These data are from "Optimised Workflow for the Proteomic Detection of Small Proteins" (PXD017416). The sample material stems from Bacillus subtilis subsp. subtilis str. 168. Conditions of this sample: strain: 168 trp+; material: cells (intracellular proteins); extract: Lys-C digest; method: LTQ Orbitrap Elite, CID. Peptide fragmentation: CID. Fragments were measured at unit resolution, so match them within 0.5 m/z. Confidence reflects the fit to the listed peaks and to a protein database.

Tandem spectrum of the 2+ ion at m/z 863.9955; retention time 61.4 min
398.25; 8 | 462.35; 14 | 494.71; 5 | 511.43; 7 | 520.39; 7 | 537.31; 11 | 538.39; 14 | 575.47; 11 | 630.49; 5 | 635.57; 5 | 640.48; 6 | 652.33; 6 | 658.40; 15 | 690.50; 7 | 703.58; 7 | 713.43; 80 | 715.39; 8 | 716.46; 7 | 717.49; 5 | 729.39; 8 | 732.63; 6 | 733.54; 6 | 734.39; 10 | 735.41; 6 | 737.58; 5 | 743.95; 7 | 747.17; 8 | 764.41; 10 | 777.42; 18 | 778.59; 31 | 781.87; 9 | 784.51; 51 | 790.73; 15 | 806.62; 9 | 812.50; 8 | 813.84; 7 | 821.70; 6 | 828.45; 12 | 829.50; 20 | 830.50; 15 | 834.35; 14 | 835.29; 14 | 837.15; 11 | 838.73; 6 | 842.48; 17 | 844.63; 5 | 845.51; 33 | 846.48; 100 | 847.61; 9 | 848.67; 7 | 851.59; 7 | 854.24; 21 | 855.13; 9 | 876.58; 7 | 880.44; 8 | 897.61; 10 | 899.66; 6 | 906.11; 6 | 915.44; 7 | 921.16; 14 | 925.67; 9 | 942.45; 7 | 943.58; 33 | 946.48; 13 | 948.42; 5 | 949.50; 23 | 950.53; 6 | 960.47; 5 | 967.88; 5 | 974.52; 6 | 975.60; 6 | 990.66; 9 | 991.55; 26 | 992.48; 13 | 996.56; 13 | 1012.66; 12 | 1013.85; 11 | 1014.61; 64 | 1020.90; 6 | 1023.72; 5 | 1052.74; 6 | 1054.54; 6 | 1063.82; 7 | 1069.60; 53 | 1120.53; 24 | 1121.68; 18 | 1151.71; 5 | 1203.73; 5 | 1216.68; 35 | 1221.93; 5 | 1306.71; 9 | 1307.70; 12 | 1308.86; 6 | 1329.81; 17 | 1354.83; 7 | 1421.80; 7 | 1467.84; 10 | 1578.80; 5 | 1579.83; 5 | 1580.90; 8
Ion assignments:
b5: 398.25
b6: 511.43
a7: 630.49
b7-H2O: 640.48
b7: 658.40
y7: 713.43
b8: 715.39
y8: 784.51
b9-H2O: 812.50
b9: 830.50
y9: 897.61
b10: 943.58
b11-H2O: 996.56
y10: 1012.66
b11: 1014.61
y11: 1069.60
y12: 1216.68
y13: 1329.81
b15: 1354.83
b16: 1467.84
b17: 1580.90
Ranked matches:
* GGLAVLFGN[+0.9840]LAPDGAIIK	98%
PTMs: deamidation on N9 | Calculated monoisotopic mass: 1725.9665 Da | Precursor mass error: +5.7 ppm | Backbone bonds with an ion: 10 of 17 | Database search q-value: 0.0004 | Protein's organism: Bacillus subtilis | Residues whose order the peaks leave open: G1-V5, P12-A15